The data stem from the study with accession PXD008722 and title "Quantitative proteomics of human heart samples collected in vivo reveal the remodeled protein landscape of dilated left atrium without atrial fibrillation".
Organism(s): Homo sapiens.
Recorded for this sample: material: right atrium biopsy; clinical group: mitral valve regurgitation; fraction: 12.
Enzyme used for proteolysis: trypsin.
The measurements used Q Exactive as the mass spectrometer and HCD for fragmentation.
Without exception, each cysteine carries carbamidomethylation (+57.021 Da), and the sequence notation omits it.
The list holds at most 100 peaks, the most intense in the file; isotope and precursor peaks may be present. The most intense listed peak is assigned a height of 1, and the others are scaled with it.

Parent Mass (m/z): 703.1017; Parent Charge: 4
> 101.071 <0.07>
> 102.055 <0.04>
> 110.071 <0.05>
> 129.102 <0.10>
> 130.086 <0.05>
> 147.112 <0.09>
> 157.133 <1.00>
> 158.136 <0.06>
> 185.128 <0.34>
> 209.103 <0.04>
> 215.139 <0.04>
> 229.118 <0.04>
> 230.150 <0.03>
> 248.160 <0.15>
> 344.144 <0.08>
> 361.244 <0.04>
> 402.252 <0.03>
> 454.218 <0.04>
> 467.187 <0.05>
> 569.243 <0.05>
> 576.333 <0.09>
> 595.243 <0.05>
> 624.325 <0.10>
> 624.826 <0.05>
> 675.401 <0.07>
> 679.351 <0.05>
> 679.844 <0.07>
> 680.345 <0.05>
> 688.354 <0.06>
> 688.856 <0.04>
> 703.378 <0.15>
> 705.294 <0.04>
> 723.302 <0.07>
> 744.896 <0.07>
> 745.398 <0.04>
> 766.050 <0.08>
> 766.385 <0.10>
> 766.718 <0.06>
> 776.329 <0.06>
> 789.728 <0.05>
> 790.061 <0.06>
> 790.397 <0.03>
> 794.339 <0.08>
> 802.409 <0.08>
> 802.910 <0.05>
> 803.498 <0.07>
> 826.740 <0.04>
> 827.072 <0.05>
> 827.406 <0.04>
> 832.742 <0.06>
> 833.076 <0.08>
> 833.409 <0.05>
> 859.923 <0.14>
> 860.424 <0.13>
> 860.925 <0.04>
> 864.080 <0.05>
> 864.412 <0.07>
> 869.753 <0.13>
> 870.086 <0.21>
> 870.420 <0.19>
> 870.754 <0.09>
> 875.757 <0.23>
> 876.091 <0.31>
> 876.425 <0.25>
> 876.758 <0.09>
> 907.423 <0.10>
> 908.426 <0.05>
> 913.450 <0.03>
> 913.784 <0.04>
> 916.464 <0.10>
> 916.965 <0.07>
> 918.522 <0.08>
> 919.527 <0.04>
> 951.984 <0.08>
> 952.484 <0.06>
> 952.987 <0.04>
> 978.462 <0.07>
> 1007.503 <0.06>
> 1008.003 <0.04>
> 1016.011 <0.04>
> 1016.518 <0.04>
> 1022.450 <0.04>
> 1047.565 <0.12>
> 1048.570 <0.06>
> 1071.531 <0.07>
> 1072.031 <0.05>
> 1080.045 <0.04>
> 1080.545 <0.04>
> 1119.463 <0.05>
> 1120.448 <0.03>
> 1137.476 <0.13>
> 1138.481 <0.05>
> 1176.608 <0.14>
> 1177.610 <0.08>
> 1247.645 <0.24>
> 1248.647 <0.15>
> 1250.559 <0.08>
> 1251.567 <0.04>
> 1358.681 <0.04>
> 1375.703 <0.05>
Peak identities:
| m/z | ion |
|---|---|
| 147.112 | y1 +K |
| 248.160 | y2 +T |
| 361.244 | y3 +L |
| 576.333 | y5 +NT |
| 675.401 | y6 +V |
| 803.498 | y7 +K |
| 402.252 | y7++ |
| 918.522 | y8 +D |
| 1047.565 | y9 +E |
| 1176.608 | y10 +E |
| 1247.645 | y11 +A |
| 624.325 | y11++ |
| 1375.703 | y12 +Q |
| 688.354 | y12++ |
| 744.896 | y13++ +L |
| 802.409 | y14++ +D |
| 859.923 | y15++ +D |
| 916.464 | y16++ +L |
| 951.984 | y17++ +A |
| 1016.011 | y18++ +Q |
| 1080.045 | y19++ +Q |
| 766.050 | y20+++ +H |
| 789.728 | y21+++ +A |
| 832.742 | y22+++ +E |
| 875.757 | y23+++ +Q[+0.9840] |
| 913.450 | y24+++ +L |
| 185.128 | b2 +AL |
| 907.423 | b8 |
| 454.218 | b8++ |
| 978.462 | b9 +A |
| 129.102 | y1-H2O |
| 130.086 | y1-NH3 |
| 230.150 | y2-H2O |
| 1358.681 | y12-NH3 |
| 679.351 | y12-H2O++ |
| 679.844 | y12-NH3++ |
| 1007.503 | y18-NH3++ |
| 1071.531 | y19-NH3++ |
| 157.133 | a2 |
| 209.103 | int AH |
| 215.139 | int TL |
| 229.118 | int LD |
| 344.144 | int LDD |
| 467.187 | int Q[+0.9840]EAH |
| 101.071 | immonium Q |
| 102.055 | immonium E |
| 110.071 | immonium H |
| 158.136 | a2 isotope |
| 624.826 | y11++ isotope |
| 680.345 | y12-NH3++ isotope |
| 688.856 | y12++ isotope |
| 745.398 | y13++ isotope |
| 766.385 | y20+++ isotope |
| 766.718 | y20+++ 2nd isotope |
| 790.061 | y21+++ isotope |
| 790.397 | y21+++ 2nd isotope |
| 802.910 | y14++ isotope |
| 833.076 | y22+++ isotope |
| 833.409 | y22+++ 2nd isotope |
| 860.424 | y15++ isotope |
| 860.925 | y15++ 2nd isotope |
| 876.091 | y23+++ isotope |
| 876.425 | y23+++ 2nd isotope |
| 876.758 | y23+++ 3rd isotope |
| 908.426 | b8 isotope |
| 913.784 | y24+++ isotope |
| 916.965 | y16++ isotope |
| 919.527 | y8 isotope |
| 952.484 | y17++ isotope |
| 952.987 | y17++ 2nd isotope |
| 1008.003 | y18-NH3++ isotope |
| 1016.518 | y18++ isotope |
| 1048.570 | y9 isotope |
| 1072.031 | y19-NH3++ isotope |
| 1080.545 | y19++ isotope |
| 1177.610 | y10 isotope |
| 1248.647 | y11 isotope |
Peptide candidates:
1. ALQ[+0.9840]EAHQQALDDLQAEEDKVNTLTK, probable
Chemical formula: C118H193N33O46 | Explained intensity: 79% | Cleavages seen: 23 of 24 | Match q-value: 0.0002 | Protein match: Myosin-7 (MYH7, P12883) | Protein's organism: Homo sapiens | Observed mass: 2808.378 Da | Order not shown by the fragments: N21-T22